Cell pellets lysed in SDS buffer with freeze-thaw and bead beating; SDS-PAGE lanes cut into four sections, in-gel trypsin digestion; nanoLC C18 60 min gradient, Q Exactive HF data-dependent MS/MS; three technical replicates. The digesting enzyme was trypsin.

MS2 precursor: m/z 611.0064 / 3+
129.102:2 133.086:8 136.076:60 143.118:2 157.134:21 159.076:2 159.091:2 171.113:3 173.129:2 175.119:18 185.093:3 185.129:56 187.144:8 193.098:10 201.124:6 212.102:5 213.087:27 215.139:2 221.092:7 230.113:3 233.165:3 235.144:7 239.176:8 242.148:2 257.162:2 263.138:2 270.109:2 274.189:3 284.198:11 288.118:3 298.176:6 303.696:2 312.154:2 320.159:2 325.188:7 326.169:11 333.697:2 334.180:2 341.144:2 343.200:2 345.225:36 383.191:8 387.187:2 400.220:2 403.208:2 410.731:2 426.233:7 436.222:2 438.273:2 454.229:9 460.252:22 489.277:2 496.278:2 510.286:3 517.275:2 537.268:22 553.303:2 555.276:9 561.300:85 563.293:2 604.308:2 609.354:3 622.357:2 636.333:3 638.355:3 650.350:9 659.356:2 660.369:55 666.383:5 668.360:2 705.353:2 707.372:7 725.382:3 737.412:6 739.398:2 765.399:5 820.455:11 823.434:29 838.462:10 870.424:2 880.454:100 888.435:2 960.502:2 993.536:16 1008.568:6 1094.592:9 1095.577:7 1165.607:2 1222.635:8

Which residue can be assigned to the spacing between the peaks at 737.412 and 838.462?
The residue matching the gap of 101.050 is threonine (T), residue mass 101.048.

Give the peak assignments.
136.076 [Y immonium], 143.118 [int AV-CO], 157.134 [a(2)], 171.113 [int AV], 173.129 [int VT-CO], 175.119 [y(1)], 185.093 [int PD-CO], 185.129 [b(2)], 187.144 [int TL-CO], 193.098 [int GY-CO], 201.124 [int VT], 212.102 [int GAT-H2O], 213.087 [int PD], 215.139 [int TL], 221.092 [int GY], 230.113 [int GAT], 235.144 [int YV-CO], 242.148 [int IGA], 257.162 [y(2)-NH3], 263.138 [int YV], 270.109 [int TDA-H2O], 274.189 [y(2)], 284.198 [b(3)], 288.118 [int TDA], 312.154 [int VPD], 320.159 [int GYV], 326.169 [int PDI], 343.200 [int IGAT], 345.225 [y(3)], 383.191 [int AVPD], 387.187 [int VTDA], 403.208 [y(7)-H2O++], 454.229 [int PDIGA], 460.252 [y(4)], 496.278 [b(5)], 555.276 [int PDIGAT], 561.300 [y(5)], 609.354 [b(6)], 659.356 [y(13)-H2O++], 660.369 [y(6)], 666.383 [b(7)], 668.360 [y(13)++], 737.412 [b(8)], 765.399 [y(15)-H2O++], 820.455 [b(9)-H2O], 823.434 [y(7)], 838.462 [b(9)], 880.454 [y(8)], 993.536 [y(9)], 1008.568 [b(11)], 1094.592 [y(10)], 1165.607 [y(11)], 1222.635 [y(12)]

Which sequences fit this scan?
LAVPDIGATLGYVTDAVR
Probability: 0.99

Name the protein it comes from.
Uroporphyrinogen decarboxylase (hemE, A0AB73FQT8, Burkholderia ubonensis), residues 125 to 142.